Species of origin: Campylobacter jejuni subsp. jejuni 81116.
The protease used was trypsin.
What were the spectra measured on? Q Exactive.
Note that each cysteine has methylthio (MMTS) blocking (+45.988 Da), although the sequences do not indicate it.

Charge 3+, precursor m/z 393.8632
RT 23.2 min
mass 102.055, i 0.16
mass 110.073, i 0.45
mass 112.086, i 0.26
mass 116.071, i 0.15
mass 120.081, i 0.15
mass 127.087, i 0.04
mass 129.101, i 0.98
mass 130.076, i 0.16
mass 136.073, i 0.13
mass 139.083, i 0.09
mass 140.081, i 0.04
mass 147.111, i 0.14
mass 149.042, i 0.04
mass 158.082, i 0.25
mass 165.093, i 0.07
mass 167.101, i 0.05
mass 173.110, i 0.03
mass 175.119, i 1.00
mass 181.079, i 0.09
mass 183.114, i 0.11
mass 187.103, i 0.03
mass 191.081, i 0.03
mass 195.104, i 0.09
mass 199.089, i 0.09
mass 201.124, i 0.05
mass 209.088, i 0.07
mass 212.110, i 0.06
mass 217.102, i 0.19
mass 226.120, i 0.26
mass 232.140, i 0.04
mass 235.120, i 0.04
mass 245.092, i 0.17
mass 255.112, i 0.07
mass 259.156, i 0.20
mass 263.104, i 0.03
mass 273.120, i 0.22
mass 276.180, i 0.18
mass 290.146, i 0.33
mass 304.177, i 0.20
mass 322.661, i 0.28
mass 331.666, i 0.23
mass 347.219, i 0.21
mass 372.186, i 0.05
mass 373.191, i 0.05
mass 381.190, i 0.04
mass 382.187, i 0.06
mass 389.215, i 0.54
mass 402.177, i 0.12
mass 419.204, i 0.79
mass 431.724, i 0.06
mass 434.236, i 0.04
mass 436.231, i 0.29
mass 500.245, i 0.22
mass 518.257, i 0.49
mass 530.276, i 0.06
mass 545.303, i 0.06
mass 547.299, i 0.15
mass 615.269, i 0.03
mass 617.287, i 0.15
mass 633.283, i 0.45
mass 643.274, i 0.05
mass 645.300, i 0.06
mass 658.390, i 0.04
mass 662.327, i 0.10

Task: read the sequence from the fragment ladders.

The precursor, m/z 393.8632 with charge state 3+, has neutral mass 1178.568 Da.

y ladder from the C-terminus, baseline water + proton = 19.018:
y1 175.119: +156.101 = R
y2 290.146: +115.027 = D
y3 389.215: +99.069 = V
y4 518.257: +129.042 = E
y5 633.283: +115.026 = D
Spacing between the final y ion and MH+: 546.29 = residues not identified by this step

The b ladder begins at 1.007 (a proton) and is read from the N-terminus:
b2 304.177: +303.170 = tentatively F + R, order unknown
b3 419.204: +115.027 = D
b4 547.299: +128.095 = K
b5 662.327: +115.028 = D

The steps fix [303.170 Da]DKDEVDR, where a mass stands for residues that they leave open.

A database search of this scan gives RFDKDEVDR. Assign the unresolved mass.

303.170 = RF (calculated 303.170)
The whole peptide comes to 1178.568 Da, against 1178.568 measured.

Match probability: 99%
Explained peaks: imm E 102.06, imm R-NH3 112.09, imm F 120.08, y1 175.12, FD internal 263.10, y2-NH3 273.12, a2 276.18, y2 290.15, b2 304.18, b5-H2O 2+ 322.66, b5 2+ 331.67, y3-NH3 372.19, y6 2+ 381.19, y3 389.22, b3-NH3 402.18, b3 419.20, y4-H2O 500.25, y4 518.26, b4-NH3 530.28, b4 547.30, y5-H2O 615.27, y5 633.28, b5-NH3 645.30, b5 662.33